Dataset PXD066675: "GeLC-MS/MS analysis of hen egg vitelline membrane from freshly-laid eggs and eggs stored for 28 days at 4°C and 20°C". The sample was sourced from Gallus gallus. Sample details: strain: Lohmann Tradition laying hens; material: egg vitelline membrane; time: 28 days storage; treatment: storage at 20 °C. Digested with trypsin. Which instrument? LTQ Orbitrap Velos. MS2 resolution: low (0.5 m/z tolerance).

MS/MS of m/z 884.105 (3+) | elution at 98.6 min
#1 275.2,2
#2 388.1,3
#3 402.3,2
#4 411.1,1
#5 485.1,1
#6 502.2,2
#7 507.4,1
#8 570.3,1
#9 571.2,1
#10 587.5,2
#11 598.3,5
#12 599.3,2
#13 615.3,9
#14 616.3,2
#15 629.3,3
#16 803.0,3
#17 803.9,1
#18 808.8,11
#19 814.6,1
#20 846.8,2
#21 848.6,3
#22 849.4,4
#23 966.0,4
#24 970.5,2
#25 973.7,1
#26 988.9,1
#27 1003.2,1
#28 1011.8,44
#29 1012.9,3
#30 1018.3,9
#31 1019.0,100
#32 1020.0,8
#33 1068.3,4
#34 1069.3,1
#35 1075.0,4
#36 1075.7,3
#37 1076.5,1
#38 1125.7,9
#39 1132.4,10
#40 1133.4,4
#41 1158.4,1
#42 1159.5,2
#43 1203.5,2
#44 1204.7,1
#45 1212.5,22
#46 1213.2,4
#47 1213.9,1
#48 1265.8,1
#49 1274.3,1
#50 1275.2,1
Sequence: NLC[Carbamidomethyl]NIPC[Propionamide]SALLSSDITASVNC[Carbamidomethyl]AKK
Confidence: 0.35
Measured neutral mass: 2649.293 Da
Marked peaks: 1019.0 y_19++ | 1212.5 y_22++ | 808.8 y_22+++ | 1132.4 y_21++ | 615.3 b_5+ | 598.3 b_5-NH3+ | 1075.0 y_20++ | 388.1 b_3+ | 599.3 b_5-NH3+ isotope | 616.3 b_5+ isotope